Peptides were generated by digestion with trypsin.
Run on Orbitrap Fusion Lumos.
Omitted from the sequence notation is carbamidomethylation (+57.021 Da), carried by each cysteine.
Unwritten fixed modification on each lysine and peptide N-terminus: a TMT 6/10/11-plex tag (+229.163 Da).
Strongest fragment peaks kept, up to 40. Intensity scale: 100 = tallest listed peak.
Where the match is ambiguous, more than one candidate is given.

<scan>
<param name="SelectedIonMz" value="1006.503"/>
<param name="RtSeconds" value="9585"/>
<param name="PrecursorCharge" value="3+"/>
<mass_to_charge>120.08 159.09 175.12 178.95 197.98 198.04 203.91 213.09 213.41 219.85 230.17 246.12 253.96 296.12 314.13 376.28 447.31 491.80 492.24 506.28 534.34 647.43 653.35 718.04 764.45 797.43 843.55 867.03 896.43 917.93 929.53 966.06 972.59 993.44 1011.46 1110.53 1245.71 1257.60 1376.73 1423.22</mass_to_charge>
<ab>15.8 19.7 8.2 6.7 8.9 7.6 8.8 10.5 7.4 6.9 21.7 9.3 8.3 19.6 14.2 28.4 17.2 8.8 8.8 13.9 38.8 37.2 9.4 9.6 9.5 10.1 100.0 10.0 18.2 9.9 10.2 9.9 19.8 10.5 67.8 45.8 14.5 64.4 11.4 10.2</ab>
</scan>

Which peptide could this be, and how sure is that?
EFFQDDVFPDTAMSWEPVLSAK
Chance of being right: 0.99

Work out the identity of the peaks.
120.08 [imm F]; 159.09 [imm W]; 213.09 [int. PD]; 230.17 [whole tag]; 296.12 [int. PDT-H2O]; 314.13 [int. PDT]; 376.28 [y1]; 447.31 [y2]; 506.28 [b2]; 534.34 [y3]; 647.43 [y4]; 653.35 [b3]; 843.55 [y6]; 896.43 [b5]; 972.59 [y7]; 1011.46 [b6]; 1110.53 [b7]; 1245.71 [y9]; 1257.60 [b8]

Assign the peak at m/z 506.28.
The m/z 506.28 peak is b2, meaning the first 2 residues (EF), charge 1+.

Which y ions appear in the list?
y1, y2, y3, y4, y6, y7 and y9.

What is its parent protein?
Coronin (LOC101093982, A0ABI7WHQ9), residues 819 to 840.